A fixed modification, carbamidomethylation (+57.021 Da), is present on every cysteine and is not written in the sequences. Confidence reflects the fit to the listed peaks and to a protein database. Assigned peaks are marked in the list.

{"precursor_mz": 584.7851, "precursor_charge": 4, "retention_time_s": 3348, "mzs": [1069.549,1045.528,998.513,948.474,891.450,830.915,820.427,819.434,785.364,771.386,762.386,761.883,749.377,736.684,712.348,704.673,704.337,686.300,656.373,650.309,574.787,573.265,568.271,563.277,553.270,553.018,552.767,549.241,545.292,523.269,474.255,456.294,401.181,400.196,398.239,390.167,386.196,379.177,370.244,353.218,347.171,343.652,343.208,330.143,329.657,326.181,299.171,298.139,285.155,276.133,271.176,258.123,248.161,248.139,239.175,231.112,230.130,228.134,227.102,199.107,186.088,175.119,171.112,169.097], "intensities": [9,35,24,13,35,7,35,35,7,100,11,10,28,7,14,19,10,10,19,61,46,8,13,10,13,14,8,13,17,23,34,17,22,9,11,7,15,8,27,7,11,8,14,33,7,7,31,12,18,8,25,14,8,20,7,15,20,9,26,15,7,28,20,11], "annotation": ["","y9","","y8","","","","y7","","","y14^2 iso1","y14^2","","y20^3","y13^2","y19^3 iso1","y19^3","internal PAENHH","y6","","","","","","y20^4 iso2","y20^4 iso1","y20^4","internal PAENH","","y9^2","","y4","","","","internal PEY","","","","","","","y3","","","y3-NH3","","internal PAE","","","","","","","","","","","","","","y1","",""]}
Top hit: GAPAENHHVGPSHPEYAELPAR
Probability: 0.99
Formula: C102H150N32O32; Calculated monoisotopic mass: 2335.1094 Da; Error: +0.8 ppm; Bond coverage: 11 of 21; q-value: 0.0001; Source protein: Oligopeptide/dipeptide ABC transporter, periplasmic substrate-binding protein (SPO1659, Q5LSV7); Observed mass: 2335.111 Da; Residues the ladder does not order: G1-A2, A4-H8, G10-H13, A17-E18, P20-A21

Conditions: The study's record names Alteromonas macleodii and Ruegeria pomeroyi DSS-3. The proteins were cleaved with trypsin. These spectra were measured on Orbitrap Fusion.